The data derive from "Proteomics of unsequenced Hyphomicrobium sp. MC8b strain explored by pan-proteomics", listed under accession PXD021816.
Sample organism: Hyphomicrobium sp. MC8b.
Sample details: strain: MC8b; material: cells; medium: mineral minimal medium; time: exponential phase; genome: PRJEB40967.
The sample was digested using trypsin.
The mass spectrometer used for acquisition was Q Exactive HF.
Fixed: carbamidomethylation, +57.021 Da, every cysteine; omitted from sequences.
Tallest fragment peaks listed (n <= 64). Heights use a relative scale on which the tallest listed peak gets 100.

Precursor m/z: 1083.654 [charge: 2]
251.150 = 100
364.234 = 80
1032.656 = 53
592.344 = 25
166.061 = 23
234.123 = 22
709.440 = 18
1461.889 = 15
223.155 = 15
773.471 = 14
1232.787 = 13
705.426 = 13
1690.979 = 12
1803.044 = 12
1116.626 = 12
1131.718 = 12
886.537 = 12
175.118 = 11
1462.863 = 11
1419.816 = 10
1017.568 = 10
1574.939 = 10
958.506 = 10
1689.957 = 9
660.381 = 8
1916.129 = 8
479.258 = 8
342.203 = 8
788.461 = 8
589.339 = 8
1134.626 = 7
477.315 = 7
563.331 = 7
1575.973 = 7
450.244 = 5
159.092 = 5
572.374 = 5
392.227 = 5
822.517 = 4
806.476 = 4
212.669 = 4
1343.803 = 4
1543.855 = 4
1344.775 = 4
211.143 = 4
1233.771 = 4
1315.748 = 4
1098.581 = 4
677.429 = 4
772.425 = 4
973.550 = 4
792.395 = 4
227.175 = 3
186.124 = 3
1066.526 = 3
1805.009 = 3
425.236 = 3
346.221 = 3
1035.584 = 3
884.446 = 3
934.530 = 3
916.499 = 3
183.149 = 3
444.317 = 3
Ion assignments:
mz,ion
444.317,y4
572.374,y5 +Q
709.440,y6 +H
822.517,y7 +L
1032.656,y9 +PL
1131.718,y10 +V
1232.787,y11 +T
1461.889,y13 +TQ
1574.939,y14 +L
1689.957,y15 +D
1803.044,y16 +L
1916.129,y17 +I
251.150,b2 +IH
364.234,b3 +I
477.315,b4 +L
592.344,b5 +D
705.426,b6 +L
806.476,b7 +T
934.530,b8 +Q
1035.584,b9 +T
1344.775,b12 +VPL
1343.803,y12-NH3
346.221,b3-H2O
788.461,b7-H2O
1017.568,b9-H2O
1116.626,b10-H2O
223.155,a2
677.429,a6
183.149,internal-PL-CO
211.143,internal-PL
227.175,internal-IL
342.203,internal-ILD
450.244,internal-LHQA
479.258,internal-HILD
660.381,internal-PLLHQA
Peptide call: IHILDLTQTVPLLHQALLK
Assignment confidence: confident
Mods: none
Chemical formula: C101H172N26O26
Calculated mass: 2165.2936 Da
Bonds covered: 13 of 18
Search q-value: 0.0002
Source protein: Small ribosomal subunit protein uS2 (rpsB, A0A1I7NFZ0)
Position in protein: 40-58
Stretches of unproven order: I1-H2, P11-L12, A16-K19